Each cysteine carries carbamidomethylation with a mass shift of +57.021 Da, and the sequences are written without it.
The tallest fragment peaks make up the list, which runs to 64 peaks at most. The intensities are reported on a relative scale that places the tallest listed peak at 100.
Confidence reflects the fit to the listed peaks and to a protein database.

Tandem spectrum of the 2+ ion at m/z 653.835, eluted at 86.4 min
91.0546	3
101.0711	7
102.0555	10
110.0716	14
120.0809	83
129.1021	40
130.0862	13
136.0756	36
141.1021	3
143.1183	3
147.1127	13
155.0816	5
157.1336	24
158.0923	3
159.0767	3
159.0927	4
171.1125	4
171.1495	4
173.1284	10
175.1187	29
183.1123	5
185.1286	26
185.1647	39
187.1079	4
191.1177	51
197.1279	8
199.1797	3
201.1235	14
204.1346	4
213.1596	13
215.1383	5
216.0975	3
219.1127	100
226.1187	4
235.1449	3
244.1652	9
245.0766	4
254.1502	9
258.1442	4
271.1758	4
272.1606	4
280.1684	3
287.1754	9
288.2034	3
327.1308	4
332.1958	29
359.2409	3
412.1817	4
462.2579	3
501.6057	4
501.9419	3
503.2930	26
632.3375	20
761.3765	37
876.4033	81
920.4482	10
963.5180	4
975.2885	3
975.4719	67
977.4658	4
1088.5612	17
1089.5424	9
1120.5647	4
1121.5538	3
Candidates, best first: {"FAIVDEEGSALR": "99%"}
PTMs: none | Monoisotopic mass: 1305.6565 Da | Explained intensity: 70% | Order not fixed by the main ion series: F1-A2, G8-S9
Explained peaks: [(175.1187, "y1+ +R"), (288.2034, "y2+ +L"), (359.2409, "y3+ +A"), (503.2930, "y5+ +GS"), (632.3375, "y6+ +E"), (761.3765, "y7+ +E"), (876.4033, "y8+ +D"), (975.4719, "y9+ +V"), (1088.5612, "y10+ +I"), (219.1127, "b2+ +FA"), (332.1958, "b3+ +I"), (158.0923, "y1-NH3+"), (271.1758, "y2-NH3+"), (191.1177, "a2+"), (157.1336, "internal AI-CO"), (159.0767, "internal SA"), (185.1286, "internal AI"), (185.1647, "internal IV-CO"), (213.1596, "internal IV"), (216.0975, "internal GSA"), (245.0766, "internal DE"), (254.1502, "internal SAL-H2O"), (272.1606, "internal SAL"), (102.0555, "E immonium"), (120.0809, "F immonium")]

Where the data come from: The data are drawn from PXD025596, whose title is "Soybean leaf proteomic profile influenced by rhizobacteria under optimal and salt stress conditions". The sample was taken from Glycine max. Recorded for this sample: material: leaf; setting: growth chamber, vermiculite; time: 28 days after planting. The proteins had been digested by trypsin. MS instrument: Q Exactive HF.